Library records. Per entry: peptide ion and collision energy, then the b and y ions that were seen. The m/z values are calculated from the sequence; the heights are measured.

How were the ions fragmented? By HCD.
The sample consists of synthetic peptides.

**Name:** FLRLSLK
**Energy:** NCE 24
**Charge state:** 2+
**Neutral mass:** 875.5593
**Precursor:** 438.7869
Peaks
147.113 (int. 100) (y1)
260.197 (int. 13) (y2)
261.160 (int. 6) (b2)
308.711 (int. 1) (y5^2)
309.192 (int. 6) (b5^2)
347.229 (int. 5) (y3)
365.253 (int. 6) (y6^2)
365.734 (int. 1) (b6^2)
417.261 (int. 8) (b3)
460.313 (int. 5) (y4)
530.345 (int. 4) (b4)
616.414 (int. 12) (y5)
617.377 (int. 26) (b5)
729.498 (int. 5) (y6)
730.461 (int. 92) (b6)

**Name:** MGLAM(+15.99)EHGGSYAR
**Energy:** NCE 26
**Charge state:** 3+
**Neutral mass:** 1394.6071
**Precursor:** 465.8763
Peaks
175.119 (int. 5) (y1)
189.069 (int. 10) (b2)
302.153 (int. 2) (b3)
374.180 (int. 5) (y7^2)
438.702 (int. 2) (y8^2)
512.219 (int. 8) (y9^2)
547.738 (int. 33) (y10^2)
553.273 (int. 2) (y5)
604.280 (int. 20) (y11^2)
610.294 (int. 10) (y6)
632.791 (int. 100) (y12^2)
747.353 (int. 5) (y7)
876.396 (int. 4) (y8)

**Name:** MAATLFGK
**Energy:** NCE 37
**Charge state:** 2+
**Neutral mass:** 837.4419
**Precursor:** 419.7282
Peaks
147.113 (int. 28) (y1)
203.085 (int. 32) (b2)
204.134 (int. 75) (y2)
274.122 (int. 6) (b3)
351.203 (int. 100) (y3)
375.170 (int. 1) (b4)
464.287 (int. 22) (y4)
565.334 (int. 15) (y5)
636.372 (int. 17) (y6)
707.409 (int. 15) (y7)

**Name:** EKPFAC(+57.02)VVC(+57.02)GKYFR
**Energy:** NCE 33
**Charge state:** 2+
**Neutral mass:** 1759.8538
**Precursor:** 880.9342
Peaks
175.119 (int. 8) (y1)
258.145 (int. 5) (b2)
322.187 (int. 4) (y2)
355.198 (int. 3) (b3)
485.251 (int. 9) (y3)
502.266 (int. 2) (b4)
573.303 (int. 2) (b5)
594.786 (int. 4) (y9^2)
613.346 (int. 2) (y4)
630.305 (int. 16) (y10^2)
670.367 (int. 13) (y5)
703.839 (int. 15) (y11^2)
752.365 (int. 100) (y12^2)
816.413 (int. 10) (y13^2)
830.398 (int. 29) (y6)
929.466 (int. 45) (y7)
1028.535 (int. 29) (y8)
1188.565 (int. 51) (y9)
1259.602 (int. 45) (y10)
1406.671 (int. 18) (y11)
1503.724 (int. 41) (y12)

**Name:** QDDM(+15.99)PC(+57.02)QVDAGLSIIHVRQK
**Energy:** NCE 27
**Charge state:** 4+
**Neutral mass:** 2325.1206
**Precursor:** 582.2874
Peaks
147.113 (int. 3) (y1)
244.093 (int. 2) (b2)
275.171 (int. 1) (y2)
359.120 (int. 3) (b3)
431.272 (int. 3) (y3)
447.288 (int. 1) (y7^2)
479.284 (int. 1) (y13^3)
490.804 (int. 6) (y8^2)
506.155 (int. 21) (b4)
530.341 (int. 2) (y4)
547.346 (int. 3) (y9^2)
575.856 (int. 24) (y10^2)
603.208 (int. 4) (b5)
607.665 (int. 8) (y16^3)
611.375 (int. 27) (y11^2)
667.400 (int. 7) (y5)
668.888 (int. 100) (y12^2)
718.423 (int. 41) (y13^2)
733.361 (int. 4) (y19^3)
763.239 (int. 7) (b6)
780.484 (int. 3) (y6)
782.452 (int. 17) (y14^2)
862.467 (int. 2) (y15^2)
891.297 (int. 12) (b7)
910.994 (int. 1) (y16^2)
980.600 (int. 3) (y8)

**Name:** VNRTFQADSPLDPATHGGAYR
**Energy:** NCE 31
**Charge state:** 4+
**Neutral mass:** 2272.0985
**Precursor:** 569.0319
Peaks
175.119 (int. 6) (y1)
214.119 (int. 2) (b2)
309.672 (int. 3) (b5^2)
310.491 (int. 1) (y9^3)
330.664 (int. 8) (y6^2)
338.182 (int. 2) (y2)
370.220 (int. 5) (b3)
373.701 (int. 10) (b6^2)
381.188 (int. 7) (y7^2)
409.219 (int. 6) (y3)
416.707 (int. 5) (y8^2)
418.879 (int. 43) (y12^3)
447.890 (int. 7) (y13^3)
465.233 (int. 100) (y9^2)
466.241 (int. 18) (y4)
466.733 (int. 11) (b8^2)
471.267 (int. 5) (b4)
510.249 (int. 7) (b9^2)
522.747 (int. 32) (y10^2)
523.262 (int. 36) (y5)
558.775 (int. 2) (b10^2)
579.289 (int. 20) (y11^2)
584.288 (int. 2) (b16^3)
618.336 (int. 17) (b5)
627.815 (int. 65) (y12^2)
660.321 (int. 13) (y6)
671.331 (int. 23) (y13^2)
672.831 (int. 2) (b12^2)
721.357 (int. 1) (b13^2)
725.351 (int. 6) (y20^3)
728.844 (int. 11) (y14^2)
746.394 (int. 16) (b6)
761.369 (int. 8) (y7)
764.363 (int. 7) (y15^2)
817.432 (int. 8) (b7)
832.406 (int. 4) (y8)
929.459 (int. 27) (y9)
932.458 (int. 13) (b8)
1019.490 (int. 11) (b9)
1044.486 (int. 7) (y10)
1157.570 (int. 2) (y11)

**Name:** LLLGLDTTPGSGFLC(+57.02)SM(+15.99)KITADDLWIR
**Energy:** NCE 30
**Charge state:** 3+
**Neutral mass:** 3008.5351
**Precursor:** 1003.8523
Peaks
175.119 (int. 19) (y1)
227.175 (int. 55) (b2)
288.203 (int. 5) (y2)
340.259 (int. 5) (b3)
397.281 (int. 27) (b4)
474.282 (int. 3) (y3)
510.365 (int. 3) (b5)
587.366 (int. 20) (y4)
615.846 (int. 2) (y10^2)
625.392 (int. 5) (b6)
702.393 (int. 17) (y5)
726.440 (int. 2) (b7)
817.420 (int. 8) (y6)
827.487 (int. 2) (b8)
869.437 (int. 7) (y14^2)
888.457 (int. 11) (y7)
954.484 (int. 2) (b18^2)
971.482 (int. 8) (y16^2)
989.505 (int. 29) (y8)
1014.998 (int. 6) (y17^2)
1043.508 (int. 6) (y18^2)
1061.550 (int. 12) (b20^2)
1092.035 (int. 100) (y19^2)
1102.589 (int. 72) (y9)
1142.559 (int. 19) (y20^2)
1193.083 (int. 12) (y21^2)
1230.684 (int. 8) (y10)
1250.596 (int. 21) (y22^2)
1335.649 (int. 12) (y24^2)
1392.191 (int. 35) (y25^2)
1448.733 (int. 8) (y26^2)
1464.752 (int. 5) (y12)

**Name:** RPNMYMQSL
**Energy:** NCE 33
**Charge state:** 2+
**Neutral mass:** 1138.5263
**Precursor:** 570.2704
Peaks
132.102 (int. 38) (y1)
219.134 (int. 60) (y2)
254.161 (int. 7) (b2)
331.658 (int. 10) (b5^2)
347.193 (int. 5) (y3)
368.204 (int. 6) (b3)
397.178 (int. 4) (b6^2)
461.207 (int. 7) (b7^2)
499.245 (int. 43) (b4)
504.723 (int. 3) (b8^2)
662.308 (int. 93) (b5)
793.348 (int. 100) (b6)
921.407 (int. 80) (b7)
1008.439 (int. 17) (b8)